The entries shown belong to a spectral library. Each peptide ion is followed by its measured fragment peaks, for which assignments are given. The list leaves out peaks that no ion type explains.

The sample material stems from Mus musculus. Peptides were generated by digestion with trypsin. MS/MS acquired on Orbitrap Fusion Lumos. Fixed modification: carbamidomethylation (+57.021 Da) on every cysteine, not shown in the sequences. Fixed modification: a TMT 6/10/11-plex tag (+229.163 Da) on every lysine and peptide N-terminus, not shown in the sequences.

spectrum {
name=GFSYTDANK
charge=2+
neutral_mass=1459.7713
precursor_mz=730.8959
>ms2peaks
120.081: 3 [F immonium]
136.076: 3 [Y immonium]
230.171: 100 [whole tag]
259.197: 7 [a1]
287.192: 22 [b1]
376.277: 25 [y1]
406.266: 18 [a2]
434.261: 17 [b2]
490.319: 13 [y2]
493.298: 7 [a3]
521.293: 19 [b3]
561.357: 32 [y3]
656.362: 13 [a4]
666.346: 4 [b4-H2O]
676.384: 10 [y4]
684.356: 13 [b4]
757.409: 4 [a5]
777.431: 10 [y5]
785.404: 7 [b5]
900.430: 45 [b6]
940.495: 5 [y6]
971.468: 8 [b7]
1027.526: 6 [y7]
1085.511: 6 [b8]
}
Reliability: 99%

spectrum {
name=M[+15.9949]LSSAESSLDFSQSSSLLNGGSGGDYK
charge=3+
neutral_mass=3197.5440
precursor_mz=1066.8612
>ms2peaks
120.081: 52 [F immonium]
173.129: 12 [int LS-CO]
201.124: 14 [int LS]
216.098: 22 [int SQ]
230.171: 61 [whole tag]
235.108: 21 [int FS]
316.151: 13 [int SLD]
376.277: 48 [y1]
377.207: 12 [b1]
513.324: 14 [b3-CH4SO]
539.340: 100 [y2]
577.323: 18 [b3]
600.357: 19 [b4-CH4SO]
664.355: 23 [b4]
671.394: 25 [b5-CH4SO]
711.389: 21 [y4]
735.392: 34 [b5]
768.410: 33 [y5]
800.436: 45 [b6-CH4SO]
855.443: 19 [y6]
864.434: 47 [b6]
887.468: 23 [b7-CH4SO]
912.463: 20 [y7]
933.456: 11 [b7-H2O]
951.468: 26 [b7]
969.484: 43 [y8]
974.500: 20 [b8-CH4SO]
1020.487: 29 [b8-H2O]
1038.498: 25 [b8]
1083.526: 31 [y9]
1087.583: 11 [b9-CH4SO]
1196.611: 19 [y10]
1202.610: 50 [b10-CH4SO]
1266.608: 35 [b10]
}
Reliability: 99%

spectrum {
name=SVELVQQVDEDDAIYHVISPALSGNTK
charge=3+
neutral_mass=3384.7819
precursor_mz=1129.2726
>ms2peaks
136.076: 14 [Y immonium]
209.140: 21 [int HV-CO]
228.134: 9 [int VQ]
230.170: 56 [whole tag]
237.135: 14 [int HV]
245.077: 10 [int DE]
257.125: 13 [int QQ]
273.135: 13 [int YH-CO]
301.130: 30 [int YH]
317.203: 20 [b1]
360.104: 8 [int DED]
376.276: 24 [y1]
388.277: 13 [a2]
400.198: 11 [int YHV]
416.271: 17 [b2]
475.131: 8 [int DEDD]
477.324: 18 [y2]
517.319: 12 [a3]
545.314: 64 [b3]
591.367: 9 [y3]
630.403: 7 [a4]
648.388: 23 [y4]
658.398: 82 [b4]
729.472: 10 [a5]
735.421: 26 [y5]
757.466: 100 [b5]
848.504: 12 [y6]
885.524: 48 [b6]
1013.583: 33 [b7]
1016.593: 48 [y8]
1103.625: 26 [y9]
1112.651: 16 [b8]
1216.710: 20 [y10]
1227.680: 9 [b9]
1586.773: 9 [b12]
1657.808: 9 [b13]
}
Reliability: 99%

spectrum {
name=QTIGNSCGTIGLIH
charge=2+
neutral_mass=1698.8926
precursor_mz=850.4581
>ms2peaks
133.043: 5 [C(cam) immonium]
156.077: 80 [y1]
230.171: 100 [whole tag]
269.161: 8 [y2]
330.235: 10 [a1]
358.229: 25 [b1]
459.278: 13 [b2]
572.363: 14 [b3]
629.384: 8 [b4]
743.425: 12 [b5]
830.457: 9 [b6]
1047.511: 7 [b8]
1130.544: 9 [b9-H2O]
1148.559: 6 [b9]
1149.557: 7 [b9 13C]
}
Reliability: 99%

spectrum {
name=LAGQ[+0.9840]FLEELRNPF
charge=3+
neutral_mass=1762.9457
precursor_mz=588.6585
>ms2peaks
120.081: 61 [F immonium]
230.171: 100 [whole tag]
259.093: 6 [int EE]
263.139: 17 [y2]
315.259: 8 [a1]
343.255: 12 [b1]
399.236: 7 [int ELR]
414.292: 8 [b2]
471.313: 19 [b3]
528.279: 7 [int EELR]
533.285: 7 [y4]
572.361: 22 [a4]
600.356: 83 [b4]
646.367: 18 [y5]
719.429: 20 [a5]
747.425: 38 [b5]
775.411: 18 [y6]
886.444: 9 [y7-H2O]
904.453: 27 [y7]
1118.593: 8 [b8]
}
Reliability: 99%